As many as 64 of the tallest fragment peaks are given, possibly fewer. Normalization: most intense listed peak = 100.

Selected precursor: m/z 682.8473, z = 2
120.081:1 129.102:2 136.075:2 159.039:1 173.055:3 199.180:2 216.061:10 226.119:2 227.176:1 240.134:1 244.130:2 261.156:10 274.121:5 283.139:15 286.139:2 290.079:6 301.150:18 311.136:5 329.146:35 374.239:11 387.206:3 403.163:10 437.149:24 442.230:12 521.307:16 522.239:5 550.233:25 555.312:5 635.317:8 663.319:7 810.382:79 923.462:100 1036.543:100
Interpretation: (carb)-DGIILC(cam)EFINK
Confidence: 0.80
Precursor neutral mass: 1363.680 Da
Assignments:
y8: 1036.543
y7: 923.462
y6: 810.382
b3: 329.146
int. LC(cam)EF: 550.233
int. C(cam)EF: 437.149
a3: 301.150
y4: 521.307
b4: 442.230
y3: 374.239
y2: 261.156
b2: 216.061
int. LC(cam)E: 403.163
int. C(cam)E: 290.079
b5: 555.312
b3-H2O: 311.136
int. LC(cam): 274.121
int. ILC(cam): 387.206
y2-NH3: 244.130
int. II-CO: 199.180
y1-H2O: 129.102
Imm-F: 120.081
b1: 159.039
int. II: 227.176

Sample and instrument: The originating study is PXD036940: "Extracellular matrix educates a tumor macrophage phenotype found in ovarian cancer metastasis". organism=Homo sapiens. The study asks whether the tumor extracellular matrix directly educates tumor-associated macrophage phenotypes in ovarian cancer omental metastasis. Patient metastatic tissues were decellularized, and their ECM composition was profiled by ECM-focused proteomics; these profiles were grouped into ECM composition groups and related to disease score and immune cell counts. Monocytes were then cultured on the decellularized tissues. Experimental condition: clinical group: ovarian cancer metastasis; extract: ECM enrichment, urea solubilization, trypsin digest. Enzyme: trypsin. The mass spectrometer was Q Exactive.